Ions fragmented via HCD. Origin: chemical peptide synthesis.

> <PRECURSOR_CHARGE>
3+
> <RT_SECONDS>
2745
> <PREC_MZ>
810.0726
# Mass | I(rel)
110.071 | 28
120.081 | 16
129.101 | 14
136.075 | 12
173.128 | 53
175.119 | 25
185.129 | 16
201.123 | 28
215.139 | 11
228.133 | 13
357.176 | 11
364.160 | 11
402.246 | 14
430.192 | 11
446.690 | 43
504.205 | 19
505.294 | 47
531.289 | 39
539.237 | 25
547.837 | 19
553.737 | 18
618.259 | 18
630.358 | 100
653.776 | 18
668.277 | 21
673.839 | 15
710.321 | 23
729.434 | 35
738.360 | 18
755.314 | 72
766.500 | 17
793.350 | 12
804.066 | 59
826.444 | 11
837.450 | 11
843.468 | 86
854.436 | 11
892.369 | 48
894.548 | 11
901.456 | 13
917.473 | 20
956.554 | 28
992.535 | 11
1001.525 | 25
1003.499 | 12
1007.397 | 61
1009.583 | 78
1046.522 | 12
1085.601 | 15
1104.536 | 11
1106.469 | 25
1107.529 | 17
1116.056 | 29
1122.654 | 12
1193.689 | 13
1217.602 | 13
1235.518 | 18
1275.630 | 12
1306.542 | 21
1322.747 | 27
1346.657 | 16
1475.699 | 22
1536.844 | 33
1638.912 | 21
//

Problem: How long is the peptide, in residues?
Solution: Residue count: 21.

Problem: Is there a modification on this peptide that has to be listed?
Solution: Yes. Modification(s): carbamidomethylation on C19.

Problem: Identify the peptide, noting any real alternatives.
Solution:
- LALQRALQDIAEVDHSEGC[Carbamidomethyl]FR (99%)

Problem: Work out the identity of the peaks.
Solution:
- b9+, 1009.583
- y6+, 755.314
- y8+, 1007.397
- parent-H2O+++, 804.066
- y7+, 892.369
- b9++, 505.294
- y7++, 446.690
- b14+, 1536.844
- H immonium, 110.071
- b12+, 1322.747
- y4+, 539.237
- y9+, 1106.469
- y1+, 175.119
- y12++, 710.321
- y11+, 1306.542
- y5+, 668.277
- y8++, 504.205
- y11++, 653.776
- y9++, 553.737
- y10+, 1235.518
- y10++, 618.259
- b7+, 766.500
- b2+, 185.129
- F immonium, 120.081
- b11+, 1193.689
- b10+, 1122.654
- b8+, 894.548
- internal LQD, 357.176
- b9-NH3+, 992.535
- b15++, 837.450

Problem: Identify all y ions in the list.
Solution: y1, y4, y5, y6, y7, y8, y9, y10, y11 and y12.

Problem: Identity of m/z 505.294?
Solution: At m/z 505.294: b9++, corresponding to the first 9 residues (LALQRALQD), charge 2+.

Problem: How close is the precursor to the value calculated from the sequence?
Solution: Calculated m/z 810.0728 implies an error of -0.2 ppm.

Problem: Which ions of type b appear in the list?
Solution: b2, b7, b8, b9, b10, b11, b12, b14 and b15.